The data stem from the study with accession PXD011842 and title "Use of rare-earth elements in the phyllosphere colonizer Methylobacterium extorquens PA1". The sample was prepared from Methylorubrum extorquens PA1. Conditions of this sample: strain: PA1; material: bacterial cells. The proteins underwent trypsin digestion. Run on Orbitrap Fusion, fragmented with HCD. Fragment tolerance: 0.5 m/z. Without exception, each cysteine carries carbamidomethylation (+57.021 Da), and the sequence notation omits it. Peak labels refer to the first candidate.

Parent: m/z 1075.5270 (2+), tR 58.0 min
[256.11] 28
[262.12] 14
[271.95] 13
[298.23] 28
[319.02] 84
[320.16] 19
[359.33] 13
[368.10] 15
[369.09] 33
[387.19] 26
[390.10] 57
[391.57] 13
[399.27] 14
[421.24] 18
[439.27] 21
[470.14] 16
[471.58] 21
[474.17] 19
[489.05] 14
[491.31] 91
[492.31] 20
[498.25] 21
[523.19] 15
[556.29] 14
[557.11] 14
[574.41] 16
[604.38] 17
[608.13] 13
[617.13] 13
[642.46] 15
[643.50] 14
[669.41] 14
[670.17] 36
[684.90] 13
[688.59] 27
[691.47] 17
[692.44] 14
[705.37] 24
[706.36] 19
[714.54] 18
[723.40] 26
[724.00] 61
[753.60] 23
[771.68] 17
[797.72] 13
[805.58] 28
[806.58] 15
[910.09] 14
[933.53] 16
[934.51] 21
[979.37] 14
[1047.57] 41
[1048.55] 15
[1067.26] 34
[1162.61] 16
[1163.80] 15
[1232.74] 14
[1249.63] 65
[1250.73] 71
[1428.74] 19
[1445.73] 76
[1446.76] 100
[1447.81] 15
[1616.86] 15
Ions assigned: y2 +SR = 262.12 | y3 +G = 319.02 | y4 +A = 390.10 | y5 +T = 491.31 | y6 +L = 604.38 | y7 +S = 691.47 | y8 +N = 805.58 | y9 +Q = 933.53 | y10 +N = 1047.57 | y11 +D = 1162.61 | y12 +S = 1249.63 | y14 +PV = 1445.73 | y14 2+ = 723.40 | y16 +GN = 1616.86 | b4 = 387.19 | b7 +FGN = 705.37 | y5-NH3 = 474.17 | y14-NH3 = 1428.74 | y14-H2O 2+ = 714.54 | b3-H2O = 298.23 | a4 = 359.33 | y5 isotope = 492.31 | y8 isotope = 806.58 | y10 isotope = 1048.55
Top hit: LTTAFGNPVSDNQNSLTAGSR, probability 99%
Modifications: none
Formula: C89H144N28O34
Precursor mass error: -0.2 ppm
Explained intensity: 46%
Bonds covered: 14 of 20
Observed mass: 2149.039 Da